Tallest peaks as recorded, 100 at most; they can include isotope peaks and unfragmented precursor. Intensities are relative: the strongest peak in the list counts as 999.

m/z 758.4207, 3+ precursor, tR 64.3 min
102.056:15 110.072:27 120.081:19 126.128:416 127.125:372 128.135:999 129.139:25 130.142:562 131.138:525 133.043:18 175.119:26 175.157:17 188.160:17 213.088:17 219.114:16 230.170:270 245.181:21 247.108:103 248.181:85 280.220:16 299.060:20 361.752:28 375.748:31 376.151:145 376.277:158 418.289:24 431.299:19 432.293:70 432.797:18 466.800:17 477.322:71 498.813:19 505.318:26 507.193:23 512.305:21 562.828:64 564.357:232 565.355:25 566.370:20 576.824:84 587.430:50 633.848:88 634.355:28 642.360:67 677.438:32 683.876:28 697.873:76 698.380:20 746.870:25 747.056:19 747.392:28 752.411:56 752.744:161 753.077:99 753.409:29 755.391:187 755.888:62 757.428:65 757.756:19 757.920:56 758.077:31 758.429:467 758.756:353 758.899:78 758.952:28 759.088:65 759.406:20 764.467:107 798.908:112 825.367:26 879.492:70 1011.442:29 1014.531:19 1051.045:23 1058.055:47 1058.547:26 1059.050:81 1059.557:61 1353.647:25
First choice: [TMT6plex]-K[TMT6plex]YIC[Carbamidomethyl]ENQDSISTK[TMT6plex] - 99%
Theoretical neutral mass: 2272.2342 Da; Precursor error: +2.7 ppm; Cleavages seen: 12 of 12; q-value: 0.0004; Species: Felis catus; Observed mass: 2272.240 Da
Interpreted peaks: reporter (128.135), reporter (130.142), reporter (131.138), reporter (126.128), reporter (127.125), whole tag (230.170), y3 (564.357), b8^2 (755.391), prec-17^3 (752.744), y1 (376.277), b9^2 (798.908), y5 (764.467), prec-17^3 13C (753.077), b6^2 (633.848), b5^2 (576.824), b7^2 (697.873), y2 (477.322), y6 (879.492), b3^2 (432.293), b8^2 13C (755.888), prec-18^3 (752.411), b1 (587.430), y4 (677.438), b2^2 (375.748), prec-17^3 13C2 (753.409), b6^2 13C (634.355), y3 13C (565.355), reporter (129.139), b8-17^2 (746.870), b4^2 (512.305), b7^2 13C (698.380), immonium C(cam) (133.043), b3^2 13C (432.797), immonium E (102.056)

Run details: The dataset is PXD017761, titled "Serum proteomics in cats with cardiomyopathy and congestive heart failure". Biological source: Felis catus. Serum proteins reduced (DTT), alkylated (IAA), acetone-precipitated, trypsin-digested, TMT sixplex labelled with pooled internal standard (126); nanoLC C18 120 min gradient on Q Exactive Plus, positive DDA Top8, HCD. The sample: material: serum. Peptides were produced with trypsin as the protease.